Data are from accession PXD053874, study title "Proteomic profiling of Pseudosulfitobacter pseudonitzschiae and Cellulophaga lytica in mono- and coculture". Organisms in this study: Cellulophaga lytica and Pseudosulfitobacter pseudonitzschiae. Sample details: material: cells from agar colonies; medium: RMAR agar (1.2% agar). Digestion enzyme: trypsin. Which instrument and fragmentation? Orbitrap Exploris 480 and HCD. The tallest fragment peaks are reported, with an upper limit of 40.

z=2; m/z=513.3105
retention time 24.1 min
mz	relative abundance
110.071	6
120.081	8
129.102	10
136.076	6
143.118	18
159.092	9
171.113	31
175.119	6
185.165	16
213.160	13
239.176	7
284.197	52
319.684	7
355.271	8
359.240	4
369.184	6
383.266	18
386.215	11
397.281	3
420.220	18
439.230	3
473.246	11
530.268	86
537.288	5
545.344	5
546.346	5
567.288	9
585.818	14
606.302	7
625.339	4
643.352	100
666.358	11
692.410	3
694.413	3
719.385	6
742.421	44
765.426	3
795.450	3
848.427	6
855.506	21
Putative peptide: AVLVIGSPGGR
Est. probability: 99%
Molecular formula: C45H80N14O13
Intensity explained: 74%
Cleavages seen: 7 of 10
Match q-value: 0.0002
Protein: Glutathione hydrolase proenzyme (Celly_1759, F0RBG1)
Protein positions: 449-459
Species: Cellulophaga lytica
Order not fixed by the main ion series: A1-V2, P8-G10
Peak identities:
a2: 143.118
b2: 171.113
y1: 175.119
internal-VL-CO: 185.165
internal-VL: 213.160
b3: 284.197
a4: 355.271
y4-NH3: 369.184
b4: 383.266
y4: 386.215
y5: 473.246
y6: 530.268
y7-H2O: 625.339
y7: 643.352
y8: 742.421
y9: 855.506
Likely co-fragmented peptide: STIHQVVNPPKELWGTSR, charge 4, m/z 513.03; its peaks: y4 420.220, b4 439.230, b5 567.288, y5 606.302, b6 666.358, y6 719.385, b7 765.426, y7 848.427